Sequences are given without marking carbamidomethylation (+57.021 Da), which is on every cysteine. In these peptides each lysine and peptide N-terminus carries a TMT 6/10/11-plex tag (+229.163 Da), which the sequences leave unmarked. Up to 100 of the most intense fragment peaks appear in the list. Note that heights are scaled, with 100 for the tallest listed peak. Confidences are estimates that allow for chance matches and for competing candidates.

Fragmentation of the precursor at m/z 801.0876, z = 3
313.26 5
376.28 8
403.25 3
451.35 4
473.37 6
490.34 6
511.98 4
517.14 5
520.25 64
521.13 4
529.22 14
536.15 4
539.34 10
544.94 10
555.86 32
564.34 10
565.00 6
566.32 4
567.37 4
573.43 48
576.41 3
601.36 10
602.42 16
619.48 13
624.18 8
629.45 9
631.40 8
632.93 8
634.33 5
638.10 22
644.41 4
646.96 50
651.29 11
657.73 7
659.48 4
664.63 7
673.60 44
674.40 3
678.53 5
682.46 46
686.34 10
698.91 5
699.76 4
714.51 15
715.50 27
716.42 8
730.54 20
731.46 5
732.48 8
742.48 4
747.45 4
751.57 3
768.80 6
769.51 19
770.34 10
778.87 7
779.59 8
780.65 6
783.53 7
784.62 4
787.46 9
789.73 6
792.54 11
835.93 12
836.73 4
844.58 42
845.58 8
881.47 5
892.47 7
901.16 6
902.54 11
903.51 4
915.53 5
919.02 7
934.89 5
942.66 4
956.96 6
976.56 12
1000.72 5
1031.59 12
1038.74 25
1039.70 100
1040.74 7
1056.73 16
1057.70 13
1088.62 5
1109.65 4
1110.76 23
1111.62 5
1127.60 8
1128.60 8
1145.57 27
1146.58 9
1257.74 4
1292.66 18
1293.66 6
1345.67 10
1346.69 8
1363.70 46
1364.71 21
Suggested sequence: unidentified
Observed mass: 2400.241 Da

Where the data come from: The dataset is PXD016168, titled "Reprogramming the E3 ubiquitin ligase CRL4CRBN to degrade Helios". Species sampled: Homo sapiens. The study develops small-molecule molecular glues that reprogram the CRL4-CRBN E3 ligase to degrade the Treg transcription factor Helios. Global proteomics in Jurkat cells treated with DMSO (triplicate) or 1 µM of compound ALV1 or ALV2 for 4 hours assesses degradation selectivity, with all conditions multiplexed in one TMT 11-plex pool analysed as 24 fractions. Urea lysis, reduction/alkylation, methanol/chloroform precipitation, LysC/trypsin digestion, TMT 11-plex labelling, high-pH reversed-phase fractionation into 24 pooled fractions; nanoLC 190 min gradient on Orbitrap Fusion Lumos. Sample details: run type: fraction series; strain: Jurkat; material: cells; health: T-cell acute lymphoblastic leukemia cell line; time: 4 hours; tmt channels: vehicle (DMSO) x3, ALV1 1 µM, ALV2 1 µM; fraction: 17. Enzyme: trypsin. Mass spectrometer Orbitrap Fusion Lumos, fragmentation CID. Fragment m/z values are accurate only to about 0.5.